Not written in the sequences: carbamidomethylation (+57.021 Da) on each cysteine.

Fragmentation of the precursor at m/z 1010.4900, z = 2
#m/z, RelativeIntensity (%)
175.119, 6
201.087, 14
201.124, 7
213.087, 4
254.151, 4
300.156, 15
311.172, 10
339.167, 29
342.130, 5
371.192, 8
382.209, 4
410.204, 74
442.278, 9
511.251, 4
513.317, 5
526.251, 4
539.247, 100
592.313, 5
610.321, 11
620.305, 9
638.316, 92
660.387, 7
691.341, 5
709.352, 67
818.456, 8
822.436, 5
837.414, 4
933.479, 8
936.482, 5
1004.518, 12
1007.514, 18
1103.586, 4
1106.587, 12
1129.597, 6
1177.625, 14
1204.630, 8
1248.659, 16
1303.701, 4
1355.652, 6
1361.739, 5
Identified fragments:
mz,ion
175.119,y(1)
837.414,y(7)
936.482,y(8)
1007.514,y(9)
1106.587,y(10)
1177.625,y(11)
1248.659,y(12)
1361.739,y(13)
691.341,y(6)-17
Sequence: AMDPDELAAVAVEIFGSER
Match confidence: 0.90
Molecular formula: C87H138N22O31S
Precursor mass error: +1.8 ppm
Matched intensity: 14%
Bond coverage: 8 of 18
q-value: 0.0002
Measured neutral mass: 2018.965 Da
Order taken from the database: A1-E6, E13-E18

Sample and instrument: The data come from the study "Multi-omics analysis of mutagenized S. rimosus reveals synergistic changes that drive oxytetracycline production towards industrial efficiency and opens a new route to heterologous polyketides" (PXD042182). The sample is from Streptomyces rimosus subsp. rimosus. Experimental condition: material: cells. Proteins were subjected to digestion with trypsin. Measured on Q Exactive HF. These are deconvoluted peaks, so an ion of higher charge, the precursor included, can appear at its 1+ m/z.